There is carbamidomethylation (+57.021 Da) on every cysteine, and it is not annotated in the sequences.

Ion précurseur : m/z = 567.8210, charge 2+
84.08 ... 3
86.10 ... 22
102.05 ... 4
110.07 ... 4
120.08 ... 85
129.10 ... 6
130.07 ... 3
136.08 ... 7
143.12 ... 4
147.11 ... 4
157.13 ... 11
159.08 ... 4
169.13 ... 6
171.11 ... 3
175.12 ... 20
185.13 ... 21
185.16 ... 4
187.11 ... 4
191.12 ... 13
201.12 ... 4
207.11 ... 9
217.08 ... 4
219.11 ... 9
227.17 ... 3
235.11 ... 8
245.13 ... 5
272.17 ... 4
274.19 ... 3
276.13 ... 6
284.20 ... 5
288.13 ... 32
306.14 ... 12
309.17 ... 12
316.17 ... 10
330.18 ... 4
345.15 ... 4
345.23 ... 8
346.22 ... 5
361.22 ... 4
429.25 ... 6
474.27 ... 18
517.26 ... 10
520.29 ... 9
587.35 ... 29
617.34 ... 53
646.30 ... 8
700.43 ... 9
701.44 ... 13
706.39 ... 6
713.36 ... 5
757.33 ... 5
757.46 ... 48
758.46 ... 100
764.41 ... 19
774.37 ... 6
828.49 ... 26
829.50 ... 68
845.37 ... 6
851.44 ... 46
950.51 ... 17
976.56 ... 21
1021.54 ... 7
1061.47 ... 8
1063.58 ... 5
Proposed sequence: LAVSFPPFTR
Certainty: 99%
Modifications: none
Molecular formula: C55H83N13O13
Calculated mass: 1133.6233 Da
Bond coverage: 7 of 9
Taxon: Toxoplasma gondii
Measured neutral mass: 1133.627 Da
Identified fragments: imm. L/I 86.10, imm. F 120.08, a2 157.13, y1 175.12, b2 185.13, b3 284.20, y5++ 309.17, y4 520.29, y5 617.34, y6 764.41, y7 851.44, y8 950.51, y9 1021.54

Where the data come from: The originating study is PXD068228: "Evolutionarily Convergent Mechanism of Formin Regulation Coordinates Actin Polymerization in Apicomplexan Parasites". Sample origin: Toxoplasma gondii ME49. Sample details: strain: ME49; extract: in-gel tryptic digest. Cleaved with trypsin. Source instrument: Orbitrap Eclipse.